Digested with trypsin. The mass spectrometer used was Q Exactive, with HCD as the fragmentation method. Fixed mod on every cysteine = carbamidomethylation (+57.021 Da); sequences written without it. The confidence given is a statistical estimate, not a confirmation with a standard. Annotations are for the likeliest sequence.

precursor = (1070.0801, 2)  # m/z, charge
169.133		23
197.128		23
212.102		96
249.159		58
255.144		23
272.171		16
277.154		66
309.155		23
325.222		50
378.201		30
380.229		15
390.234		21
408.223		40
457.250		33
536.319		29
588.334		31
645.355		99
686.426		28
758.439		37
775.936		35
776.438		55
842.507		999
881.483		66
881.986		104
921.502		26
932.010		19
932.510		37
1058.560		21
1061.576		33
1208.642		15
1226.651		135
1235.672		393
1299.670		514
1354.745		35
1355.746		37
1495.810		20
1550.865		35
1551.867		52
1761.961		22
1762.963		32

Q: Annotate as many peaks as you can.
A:
249.159  a2
277.154  b2
309.155  internal PNP
325.222  internal PVK
378.201  b3
390.234  y4
408.223  internal PNPV
536.319  internal PNPVK
588.334  y6
645.355  y7
758.439  y8
775.936  y15++
776.438  y15++ iso1
881.483  y17++
881.986  y17++ iso1
921.502  y9
932.010  y18++
932.510  y18++ iso1
1058.560  y10
1061.576  prec-NH3++
1208.642  y12-H2O
1226.651  y12
1354.745  y13
1355.746  y13 iso1
1550.865  y15
1551.867  y15 iso1
1761.961  y17
1762.963  y17 iso1

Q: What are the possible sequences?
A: IYTPNPVKPAHYIGPTGSVK
Conf.: near certain, 99%